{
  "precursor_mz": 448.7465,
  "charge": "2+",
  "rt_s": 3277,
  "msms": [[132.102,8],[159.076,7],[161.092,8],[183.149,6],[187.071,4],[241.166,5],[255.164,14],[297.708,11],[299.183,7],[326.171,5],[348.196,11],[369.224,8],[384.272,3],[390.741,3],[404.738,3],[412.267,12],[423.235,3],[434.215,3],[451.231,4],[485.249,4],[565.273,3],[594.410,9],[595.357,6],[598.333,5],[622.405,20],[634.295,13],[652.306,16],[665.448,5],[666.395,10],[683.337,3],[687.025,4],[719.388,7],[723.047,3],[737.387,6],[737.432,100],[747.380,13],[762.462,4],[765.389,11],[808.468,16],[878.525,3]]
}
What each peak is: 132.102 -> y1+, 451.231 -> b4+, 565.273 -> b6+, 652.306 -> b7+, 765.389 -> b8+, 634.295 -> b7-H2O+, 747.380 -> b8-H2O+, 423.235 -> a4+
Leading candidate: AEIHGGSLI - 0.80 / EIQHGSLL - 0.15

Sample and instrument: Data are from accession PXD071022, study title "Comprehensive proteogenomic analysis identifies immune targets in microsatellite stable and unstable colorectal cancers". Species sampled: Homo sapiens. Conditions of this sample: material: primary tumor tissue (large intestine); clinical group: mucinous adenocarcinoma; extract: HLA class I peptides (W6/32 immunoprecipitation). The spectra come from peptides that were not subjected to protease digestion. MS used: Orbitrap Ascend.